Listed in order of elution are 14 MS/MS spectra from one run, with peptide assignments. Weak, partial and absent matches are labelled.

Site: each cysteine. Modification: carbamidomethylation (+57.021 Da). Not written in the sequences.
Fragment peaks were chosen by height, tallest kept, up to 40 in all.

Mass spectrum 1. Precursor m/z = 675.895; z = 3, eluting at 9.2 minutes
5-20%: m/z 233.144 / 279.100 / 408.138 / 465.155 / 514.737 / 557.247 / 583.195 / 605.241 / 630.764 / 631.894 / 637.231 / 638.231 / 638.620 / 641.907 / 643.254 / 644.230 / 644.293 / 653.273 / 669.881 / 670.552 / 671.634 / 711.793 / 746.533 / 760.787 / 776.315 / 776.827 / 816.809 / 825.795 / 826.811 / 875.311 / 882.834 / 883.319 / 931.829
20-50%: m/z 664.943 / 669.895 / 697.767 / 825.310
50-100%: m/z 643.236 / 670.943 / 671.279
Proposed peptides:
1) YDEGS[Phospho]GGS[Phospho]GDEGRDEAHK - 90%
Molecular formula: C73H110N24O40P2
Bonds covered: 6 of 17
Residues whose order the peaks leave open: G6-S8, G9-K18
Peak annotations:
557.25	y10²⁺
697.77	y13²⁺
931.83	y17²⁺
279.10	b2
408.14	b3
465.16	b4
760.79	y15-H3PO4²⁺
825.31	y16-H3PO4²⁺
882.83	y17-H3PO4²⁺
643.24	p-H3PO4³⁺
669.90	p-H2O³⁺

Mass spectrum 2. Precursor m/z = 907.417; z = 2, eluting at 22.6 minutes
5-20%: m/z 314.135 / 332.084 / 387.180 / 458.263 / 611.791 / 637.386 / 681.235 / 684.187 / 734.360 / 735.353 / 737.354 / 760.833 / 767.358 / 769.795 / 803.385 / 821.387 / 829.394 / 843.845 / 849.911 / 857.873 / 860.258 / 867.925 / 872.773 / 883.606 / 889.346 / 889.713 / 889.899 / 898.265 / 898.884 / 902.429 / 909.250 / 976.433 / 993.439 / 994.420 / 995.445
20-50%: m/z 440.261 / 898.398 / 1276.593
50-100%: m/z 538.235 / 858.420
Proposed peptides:
1) SRLT[Phospho]PVSPESSSTEEK - 50%
2) S[Phospho]RLTPVSPESSSTEEK - 10%
Same sequence; the site is what is uncertain.
Peak annotations for the first candidate:
993.44	y9
1276.59	y12
538.24	b4
734.36	b6
821.39	b7
440.26	b4-H3PO4
803.39	b7-H2O
760.83	b14-H2O²⁺
858.42	p-H3PO4²⁺
314.14	int SPE

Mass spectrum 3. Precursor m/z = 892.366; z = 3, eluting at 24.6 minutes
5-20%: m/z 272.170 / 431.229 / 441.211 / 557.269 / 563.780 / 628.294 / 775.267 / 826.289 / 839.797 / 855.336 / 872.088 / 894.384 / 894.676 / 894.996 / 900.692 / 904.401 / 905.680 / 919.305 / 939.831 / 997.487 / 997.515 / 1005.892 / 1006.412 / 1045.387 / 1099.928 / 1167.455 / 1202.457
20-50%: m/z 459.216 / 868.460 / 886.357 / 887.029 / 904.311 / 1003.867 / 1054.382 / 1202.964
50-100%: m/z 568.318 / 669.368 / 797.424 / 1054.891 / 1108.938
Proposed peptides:
1) SASNVPS[Phospho]GKS[Phospho]TDEEEEAQTPQAPR - 40%
2) SASNVPSGKS[Phospho]T[Phospho]DEEEEAQTPQAPR - 25%
3) SASNVPS[Phospho]GKST[Phospho]DEEEEAQTPQAPR - 20%
Same sequence; the site is what is uncertain.
Peak annotations for the first candidate:
272.17	y2
568.32	y5
669.37	y6
797.42	y7
868.46	y8
997.52	y9
563.78	y10²⁺
628.29	y11²⁺
1108.94	y19²⁺
459.22	b5
775.27	b14²⁺
839.80	b15²⁺
904.31	b16²⁺
939.83	b17²⁺
1003.87	b18²⁺
1054.38	b19²⁺
1202.46	b22²⁺
1099.93	y19-H2O²⁺
441.21	b5-H2O
855.34	b16-H3PO4²⁺
1045.39	b19-H2O²⁺
886.36	p-H2O³⁺
1054.89	b19²⁺ M+1

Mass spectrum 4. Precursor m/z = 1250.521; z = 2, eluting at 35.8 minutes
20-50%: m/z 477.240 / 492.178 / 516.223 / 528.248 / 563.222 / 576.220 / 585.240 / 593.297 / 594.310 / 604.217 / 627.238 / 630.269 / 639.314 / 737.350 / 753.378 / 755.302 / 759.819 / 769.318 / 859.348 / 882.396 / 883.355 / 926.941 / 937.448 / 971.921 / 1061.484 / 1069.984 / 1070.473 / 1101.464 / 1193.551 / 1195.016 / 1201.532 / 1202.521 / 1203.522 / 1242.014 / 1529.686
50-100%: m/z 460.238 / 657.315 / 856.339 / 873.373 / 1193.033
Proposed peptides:
1) QGADREESPMTGVCVQQS[Phospho]PVASS - 98%
Molecular formula: C96H159N30O42PS2
Bonds covered: 10 of 22
Residues whose order the peaks leave open: Q1-R5, E6-S8, P9-M10, V13-C14, P19-S23
Peak annotations:
460.24	y5
627.24	y6
755.30	y7
883.36	y8
528.25	b5
873.37	b8
1101.46	b10
1202.52	b11
630.27	b12²⁺
759.82	b14²⁺
657.32	y7-H3PO4
1529.69	y15-H3PO4
769.32	b7-NH3
856.34	b8-NH3
971.92	b18-H3PO4²⁺
1069.98	b20-H3PO4²⁺
1201.53	p-H3PO4²⁺
1242.01	p-NH3²⁺
516.22	int CVQQ

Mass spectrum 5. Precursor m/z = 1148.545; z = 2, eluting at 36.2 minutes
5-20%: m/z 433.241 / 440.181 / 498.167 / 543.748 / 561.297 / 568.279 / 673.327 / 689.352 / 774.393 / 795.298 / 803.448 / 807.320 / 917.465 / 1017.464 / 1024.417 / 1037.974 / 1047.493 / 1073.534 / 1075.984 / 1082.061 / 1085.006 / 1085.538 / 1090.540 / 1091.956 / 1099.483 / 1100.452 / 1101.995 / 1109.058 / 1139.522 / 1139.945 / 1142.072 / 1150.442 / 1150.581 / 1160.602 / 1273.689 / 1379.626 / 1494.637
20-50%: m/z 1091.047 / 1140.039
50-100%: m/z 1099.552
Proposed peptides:
1) RSSS[Phospho]PAELDLKDDLQQTQGK - 60%
2) RS[Phospho]SSPAELDLKDDLQQTQGK - 25%
3) RSS[Phospho]SPAELDLKDDLQQTQGK - 15%
Same sequence; the site is what is uncertain.
Peak annotations for the first candidate:
433.24	y4
561.30	y5
689.35	y6
917.47	y8
1160.60	y10
1273.69	y11
498.17	b4
795.30	b7
1379.63	b12
1494.64	b13
568.28	b6-H3PO4
1037.97	b18-H2O²⁺
1099.55	p-H3PO4²⁺
1139.52	p-H2O²⁺
1140.04	p-NH3²⁺

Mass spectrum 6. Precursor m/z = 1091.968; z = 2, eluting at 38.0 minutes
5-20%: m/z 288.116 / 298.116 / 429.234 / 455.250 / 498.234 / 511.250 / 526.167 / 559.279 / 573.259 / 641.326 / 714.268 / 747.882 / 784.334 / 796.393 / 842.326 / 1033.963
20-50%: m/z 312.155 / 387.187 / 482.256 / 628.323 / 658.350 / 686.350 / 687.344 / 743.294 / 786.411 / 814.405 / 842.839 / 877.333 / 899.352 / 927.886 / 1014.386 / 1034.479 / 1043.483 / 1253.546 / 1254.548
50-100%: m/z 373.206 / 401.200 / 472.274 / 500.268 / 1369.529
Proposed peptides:
1) LSEAVWQPEEHYSSS[Phospho]PEK - 70%
2) LSEAVWQPEEHYS[Phospho]SSPEK - 5%
3) LSEAVWQPEEHYSS[Phospho]SPEK - 5%
4) LSEAVWQPEEHY[Phospho]SSSPEK - 5%
Same sequence; the site is what is uncertain.
Peak annotations for the first candidate:
373.21	y3
714.27	y6
877.33	y7
1014.39	y8
1369.53	y11
842.33	y13²⁺
401.20	b4
500.27	b5
686.35	b6
814.41	b7
312.16	b3-H2O
482.26	b5-H2O
796.39	b7-H2O
472.27	a5
658.35	a6
786.41	a7
288.12	int SEA
387.19	int SEAV
743.29	int PEEHYS

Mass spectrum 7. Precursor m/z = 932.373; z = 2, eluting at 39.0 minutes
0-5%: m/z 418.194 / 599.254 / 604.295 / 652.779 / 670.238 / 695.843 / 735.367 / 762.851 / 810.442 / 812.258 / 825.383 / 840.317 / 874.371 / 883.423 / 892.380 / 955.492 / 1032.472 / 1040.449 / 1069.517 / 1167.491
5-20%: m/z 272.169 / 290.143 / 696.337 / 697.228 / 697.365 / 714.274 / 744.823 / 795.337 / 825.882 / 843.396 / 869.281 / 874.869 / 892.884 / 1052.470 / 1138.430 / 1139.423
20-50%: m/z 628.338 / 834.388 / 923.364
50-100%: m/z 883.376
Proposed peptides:
1) [Gln->pyro-Glu]-QPS[Phospho]PSHDGSLS[Phospho]PLQDR - 98%
Molecular formula: C71H112N22O33P2
Bonds covered: 9 of 15
Residues whose order the peaks leave open: Q1-S3, P4-S5, S9-L10, P12-L13, D15-R16
Peak annotations:
290.14	y2
418.19	y3
628.34	y5
795.34	y6
1052.47	y9
1167.49	y10
652.78	y11²⁺
744.82	y13²⁺
697.23	b6
812.26	b7
869.28	b8
697.37	y6-H3PO4
810.44	y7-H3PO4
1069.52	y10-H3PO4
695.84	y13-H3PO4²⁺
599.25	b6-H3PO4
714.27	b7-H3PO4
1138.43	b11-H3PO4
883.38	p-H3PO4²⁺
923.36	p-H2O²⁺

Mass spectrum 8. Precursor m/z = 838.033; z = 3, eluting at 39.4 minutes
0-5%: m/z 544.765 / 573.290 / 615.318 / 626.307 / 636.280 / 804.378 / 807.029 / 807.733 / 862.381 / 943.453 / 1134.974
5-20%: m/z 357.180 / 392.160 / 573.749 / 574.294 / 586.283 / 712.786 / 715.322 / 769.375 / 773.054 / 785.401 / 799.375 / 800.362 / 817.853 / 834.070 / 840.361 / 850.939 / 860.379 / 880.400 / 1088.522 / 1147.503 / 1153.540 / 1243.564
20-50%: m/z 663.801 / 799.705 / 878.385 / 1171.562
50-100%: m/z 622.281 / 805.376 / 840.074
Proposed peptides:
1) EVQDKDYPLT[Phospho]PPPS[Phospho]PTVDEPK - 90%
Molecular formula: C105H164N24O43P2
Bonds covered: 8 of 20
Residues whose order the peaks leave open: E1-Q3, D4-D6, P8-L9, P12-S14, P15-E19, P20-K21
Peak annotations:
785.40	y7
573.75	y10²⁺
1243.56	y11
622.28	y11²⁺
712.79	y12²⁺
817.85	y14²⁺
357.18	b3
715.32	b6
878.39	b7
1088.52	b9
544.77	b9²⁺
1134.97	b19²⁺
573.29	y11-H3PO4²⁺
663.80	y12-H3PO4²⁺
860.38	b7-H2O
1171.56	b10-H3PO4
586.28	b10-H3PO4²⁺
805.38	p-H3PO4³⁺
392.16	int PLT[Phospho]

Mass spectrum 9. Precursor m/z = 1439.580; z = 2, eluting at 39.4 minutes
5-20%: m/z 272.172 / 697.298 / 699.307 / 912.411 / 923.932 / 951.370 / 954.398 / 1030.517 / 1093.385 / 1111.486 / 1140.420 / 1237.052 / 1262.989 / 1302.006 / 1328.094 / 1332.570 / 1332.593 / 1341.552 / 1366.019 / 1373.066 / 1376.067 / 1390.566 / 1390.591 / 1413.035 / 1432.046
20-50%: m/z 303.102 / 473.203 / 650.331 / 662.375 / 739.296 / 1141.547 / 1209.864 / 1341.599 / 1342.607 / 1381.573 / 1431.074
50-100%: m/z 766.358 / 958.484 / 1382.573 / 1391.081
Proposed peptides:
1) VIGQDHDFSES[Phospho]S[Phospho]EEEAPAEASSGALR - 25%
2) VIGQDHDFS[Phospho]ESS[Phospho]EEEAPAEASSGALR - 20%
3) VIGQDHDFS[Phospho]ES[Phospho]SEEEAPAEASSGALR - 10%
Same sequence; the site is what is uncertain.
Peak annotations for the first candidate:
958.48	y10
650.33	b6
912.41	b8
1141.55	y12-NH3
1111.49	b10-NH3
1390.59	p-H3PO4²⁺
1431.07	p-NH3²⁺

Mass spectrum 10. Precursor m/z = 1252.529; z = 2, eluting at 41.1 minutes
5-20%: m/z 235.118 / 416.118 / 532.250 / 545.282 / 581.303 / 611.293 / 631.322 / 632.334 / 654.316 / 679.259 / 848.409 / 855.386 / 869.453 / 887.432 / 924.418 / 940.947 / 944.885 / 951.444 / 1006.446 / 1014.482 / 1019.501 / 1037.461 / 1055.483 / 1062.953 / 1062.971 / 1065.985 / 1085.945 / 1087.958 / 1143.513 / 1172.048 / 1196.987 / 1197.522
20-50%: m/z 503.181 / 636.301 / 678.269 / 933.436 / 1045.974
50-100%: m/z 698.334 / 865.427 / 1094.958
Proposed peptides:
1) LSDPPTSPSS[Phospho]PSQMM[Oxidation]PHVQTHF - 45%
2) LSDPPTSPSS[Phospho]PSQM[Oxidation]MPHVQTHF - 30%
3) LSDPPTSPS[Phospho]SPSQM[Oxidation]MPHVQTHF - 10%
4) LSDPPTSPSSPS[Phospho]QM[Oxidation]MPHVQTHF - 5%
Same sequence; the site is what is uncertain.
Peak annotations for the first candidate:
532.25	y4
631.32	y5
865.43	y7
1143.51	y9
1094.96	y19²⁺
611.29	b6
698.33	b7
848.41	y7-NH3
1045.97	y19-H3PO4²⁺
1085.95	y19-H2O²⁺
951.44	b10-H3PO4
235.12	int PH

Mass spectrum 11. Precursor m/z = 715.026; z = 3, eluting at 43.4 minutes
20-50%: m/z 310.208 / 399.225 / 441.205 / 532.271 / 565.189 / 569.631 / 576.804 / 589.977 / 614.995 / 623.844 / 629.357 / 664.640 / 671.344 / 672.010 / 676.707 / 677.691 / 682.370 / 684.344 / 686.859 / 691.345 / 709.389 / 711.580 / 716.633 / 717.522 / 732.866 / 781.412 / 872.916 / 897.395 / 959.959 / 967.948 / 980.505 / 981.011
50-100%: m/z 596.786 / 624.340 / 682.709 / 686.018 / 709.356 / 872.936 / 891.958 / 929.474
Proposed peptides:
1) SPTLSQVHSPLVTS[Phospho]PSANLK - 45%
2) SPTLSQVHSPLVT[Phospho]SPSANLK - 10%
Same sequence; the site is what is uncertain.
Peak annotations for the first candidate:
629.36	y6
897.40	y8
872.94	y16²⁺
929.47	y17²⁺
686.02	y19³⁺
399.23	b4
623.84	b12²⁺
682.37	p-H3PO4³⁺
709.36	p-NH3³⁺
682.71	p-H3PO4³⁺ M+1

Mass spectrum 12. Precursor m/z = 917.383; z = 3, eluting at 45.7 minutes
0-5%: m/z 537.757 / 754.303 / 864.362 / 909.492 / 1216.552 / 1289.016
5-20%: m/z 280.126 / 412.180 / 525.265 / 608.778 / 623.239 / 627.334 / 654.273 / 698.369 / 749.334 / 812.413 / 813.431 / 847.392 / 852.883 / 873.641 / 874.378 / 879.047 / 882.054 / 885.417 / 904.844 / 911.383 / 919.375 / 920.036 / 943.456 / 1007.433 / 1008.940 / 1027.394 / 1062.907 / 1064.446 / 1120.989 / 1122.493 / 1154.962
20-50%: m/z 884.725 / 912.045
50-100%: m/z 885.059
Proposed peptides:
1) GGS[Phospho]LDINDGHCGTGLGSEMNAALMHR - 90%
Molecular formula: C106H173N36O42PS3
Bonds covered: 9 of 25
Residues whose order the peaks leave open: G1-D5, D8-H10, C11-L15, G16-E18, A22-R26
Peak annotations:
627.33	y5
698.37	y6
812.41	y7
943.46	y8
1216.55	y11
608.78	y11²⁺
852.88	y16²⁺
1007.43	y19²⁺
1064.45	y20²⁺
1120.99	y21²⁺
623.24	b6
412.18	b5-H3PO4
525.27	b6-H3PO4
884.73	p-H3PO4³⁺
911.38	p-H2O³⁺

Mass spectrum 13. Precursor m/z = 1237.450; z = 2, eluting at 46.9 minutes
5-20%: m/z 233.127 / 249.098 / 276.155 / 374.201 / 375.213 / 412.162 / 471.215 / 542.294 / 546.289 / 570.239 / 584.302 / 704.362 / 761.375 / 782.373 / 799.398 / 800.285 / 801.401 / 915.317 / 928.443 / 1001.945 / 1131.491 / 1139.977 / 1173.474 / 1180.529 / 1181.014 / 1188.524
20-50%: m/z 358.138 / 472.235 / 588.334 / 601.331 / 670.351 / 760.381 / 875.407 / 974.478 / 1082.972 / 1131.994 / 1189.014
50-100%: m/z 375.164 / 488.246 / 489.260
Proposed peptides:
1) [Gln->pyro-Glu]-QHYLS[Phospho]S[Phospho]EDEPDDNPDVLDSR - 55%
Peak annotations:
704.36	y6
801.40	y7
249.10	b2
412.16	b3

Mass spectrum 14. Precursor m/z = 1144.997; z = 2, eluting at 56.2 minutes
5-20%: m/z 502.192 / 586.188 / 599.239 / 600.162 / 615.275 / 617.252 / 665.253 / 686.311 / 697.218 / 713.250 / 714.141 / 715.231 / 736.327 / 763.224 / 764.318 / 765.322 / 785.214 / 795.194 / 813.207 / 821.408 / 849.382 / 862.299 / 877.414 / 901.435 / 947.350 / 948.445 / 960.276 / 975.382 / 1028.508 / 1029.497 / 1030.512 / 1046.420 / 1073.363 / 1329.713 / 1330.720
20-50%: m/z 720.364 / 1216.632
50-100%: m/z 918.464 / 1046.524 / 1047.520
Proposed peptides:
1) VYS[Phospho]S[Phospho]SEFLAVQPTPTFAER - 40%
2) VYS[Phospho]SS[Phospho]EFLAVQPTPTFAER - 20%
3) VYSS[Phospho]S[Phospho]EFLAVQPTPTFAER - 15%
4) VY[Phospho]SS[Phospho]SEFLAVQPTPTFAER - 10%
Same sequence; the site is what is uncertain.
Peak annotations for the first candidate:
720.36	y6
821.41	y7
918.46	y8
1046.52	y9
1216.63	y11
1329.71	y12
813.21	b6
960.28	b7
1073.36	b8
901.44	y8-NH3
1028.51	y9-H2O
1029.50	y9-NH3
586.19	b5-H3PO4
715.23	b6-H3PO4
795.19	b6-H2O
862.30	b7-H3PO4
975.38	b8-H3PO4
1046.42	b9-H3PO4
785.21	a6
1047.52	y9 M+1
1330.72	y12 M+1

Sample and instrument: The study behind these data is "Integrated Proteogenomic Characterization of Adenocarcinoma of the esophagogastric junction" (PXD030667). Organism of origin: Homo sapiens. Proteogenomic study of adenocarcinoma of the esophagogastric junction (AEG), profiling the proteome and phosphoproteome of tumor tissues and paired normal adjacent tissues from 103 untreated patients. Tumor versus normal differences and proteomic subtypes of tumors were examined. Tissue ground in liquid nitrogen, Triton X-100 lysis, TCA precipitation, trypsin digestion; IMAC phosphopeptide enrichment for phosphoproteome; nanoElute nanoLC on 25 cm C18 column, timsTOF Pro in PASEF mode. Digestion protease: trypsin.